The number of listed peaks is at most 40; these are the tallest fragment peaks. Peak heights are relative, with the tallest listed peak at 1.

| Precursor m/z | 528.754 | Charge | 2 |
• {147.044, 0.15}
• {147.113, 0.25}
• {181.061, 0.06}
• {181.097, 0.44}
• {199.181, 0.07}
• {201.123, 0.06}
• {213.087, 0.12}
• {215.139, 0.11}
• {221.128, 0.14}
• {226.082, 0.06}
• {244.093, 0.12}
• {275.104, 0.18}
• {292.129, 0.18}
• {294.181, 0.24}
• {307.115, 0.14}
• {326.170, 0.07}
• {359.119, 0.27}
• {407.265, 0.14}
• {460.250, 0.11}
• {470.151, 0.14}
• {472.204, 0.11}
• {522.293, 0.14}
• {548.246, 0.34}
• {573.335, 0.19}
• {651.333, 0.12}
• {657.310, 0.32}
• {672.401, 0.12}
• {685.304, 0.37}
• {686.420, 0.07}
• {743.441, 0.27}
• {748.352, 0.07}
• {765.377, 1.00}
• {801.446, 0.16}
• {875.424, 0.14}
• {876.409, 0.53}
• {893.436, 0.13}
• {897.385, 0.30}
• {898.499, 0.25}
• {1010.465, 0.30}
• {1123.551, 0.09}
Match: YQNEDLFK, almost certain
Monoisotopic mass: 1055.4924 Da; Bonds covered: 7 of 7; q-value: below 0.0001; Residues the ladder does not order: none
Identified fragments: 147.113 y1 | 294.181 y2 | 407.265 y3 | 522.293 y4 | 651.333 y5 | 326.170 y5++ | 765.377 y6 | 893.436 y7 | 292.129 b2 | 748.352 y6-NH3 | 875.424 y7-H2O | 876.409 y7-NH3 | 275.104 b2-NH3 | 359.119 internal NED | 472.204 internal NEDL

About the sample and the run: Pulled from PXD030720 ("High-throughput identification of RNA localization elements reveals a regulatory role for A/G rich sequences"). Taxonomy: Mus musculus. Experimental condition: material: RNA pull-down eluate from differentiated neuronal cell lysate; extract: desthiobiotinylated RNA affinity purification. Proteins were proteolysed with trypsin. Acquisition instrument: Q Exactive HF. Multiply charged fragments may be listed at their singly charged m/z, since the data were charge-deconvoluted.